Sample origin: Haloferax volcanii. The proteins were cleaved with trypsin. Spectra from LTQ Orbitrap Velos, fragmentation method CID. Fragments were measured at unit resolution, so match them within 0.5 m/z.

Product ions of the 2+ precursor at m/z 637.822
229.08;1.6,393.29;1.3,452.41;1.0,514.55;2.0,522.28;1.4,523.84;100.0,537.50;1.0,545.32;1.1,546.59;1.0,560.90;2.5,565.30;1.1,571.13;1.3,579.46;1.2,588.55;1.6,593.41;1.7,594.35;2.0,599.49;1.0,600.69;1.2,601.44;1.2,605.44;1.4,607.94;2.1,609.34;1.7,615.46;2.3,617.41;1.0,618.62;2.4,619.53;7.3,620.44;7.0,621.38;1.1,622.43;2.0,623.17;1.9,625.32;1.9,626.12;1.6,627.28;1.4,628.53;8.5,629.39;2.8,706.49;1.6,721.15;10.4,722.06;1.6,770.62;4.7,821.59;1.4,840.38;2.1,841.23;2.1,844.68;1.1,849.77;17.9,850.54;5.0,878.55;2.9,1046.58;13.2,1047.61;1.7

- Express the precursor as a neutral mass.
  1273.629 Da, obtained as 2 × (m/z − 1.00728).

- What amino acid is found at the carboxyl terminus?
  R, that is, arginine.

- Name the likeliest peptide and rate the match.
  VEPAGDAIEAFR
Chance of being right: 99%

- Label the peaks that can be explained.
  523.84: y10++, 622.43: b7-H2O, 628.53: precursor-H2O++, 878.55: y8, 1046.58: y10, 1047.61: y10 M+1

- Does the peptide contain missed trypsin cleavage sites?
  It has none.

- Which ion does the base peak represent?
  The peak at m/z 523.84 comes from y10++, that is, the last 10 residues (PAGDAIEAFR), charge 2+.

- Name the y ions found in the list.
  y8 and y10.

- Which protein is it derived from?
  Probable cobalt-precorrin-6B C(15)-methyltransferase (decarboxylating) (cbiT, A0A6C0UQV2), residues 130 to 141.